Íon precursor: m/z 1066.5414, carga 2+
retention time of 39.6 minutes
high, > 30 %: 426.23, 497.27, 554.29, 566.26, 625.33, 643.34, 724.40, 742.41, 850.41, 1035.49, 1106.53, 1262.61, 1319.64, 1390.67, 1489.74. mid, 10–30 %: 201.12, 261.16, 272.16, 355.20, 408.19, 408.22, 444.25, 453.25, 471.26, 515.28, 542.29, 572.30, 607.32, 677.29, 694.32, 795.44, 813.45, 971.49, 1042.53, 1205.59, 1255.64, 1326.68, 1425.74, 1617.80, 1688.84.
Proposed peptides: {"SLATAAGAVAGGVAGQGVQSAM(+15.99)NK": "very high"}
Mods: oxidation on M22
Elemental formula: C87H150N28O32S
Calculated monoisotopic mass: 2131.0692 Da
Precursor error: -0.4 ppm
Share of listed intensity explained: 94%
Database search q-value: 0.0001
Precursor neutral mass: 2131.068 Da
Assigned peaks: 261.16: y2, 408.19: y3, 566.26: y5, 694.32: y6, 850.41: y8, 1035.49: y10, 1106.53: y11, 1205.59: y12, 1262.61: y13, 1319.64: y14, 1390.67: y15, 1489.74: y16, 1617.80: y18, 1688.84: y19, 201.12: b2, 272.16: b3, 444.25: b5, 515.28: b6, 572.30: b7, 643.34: b8, 742.41: b9, 813.45: b10, 677.29: y6-NH3, 971.49: y10-CH4SO, 1042.53: y11-CH4SO, 1255.64: y14-CH4SO, 1326.68: y15-CH4SO, 1425.74: y16-CH4SO, 355.20: b4-H2O, 426.23: b5-H2O, 497.27: b6-H2O, 554.29: b7-H2O, 625.33: b8-H2O, 724.40: b9-H2O, 795.44: b10-H2O

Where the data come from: Cleavage enzyme: trypsin. Instrument and fragmentation method: Orbitrap Exploris 480, HCD.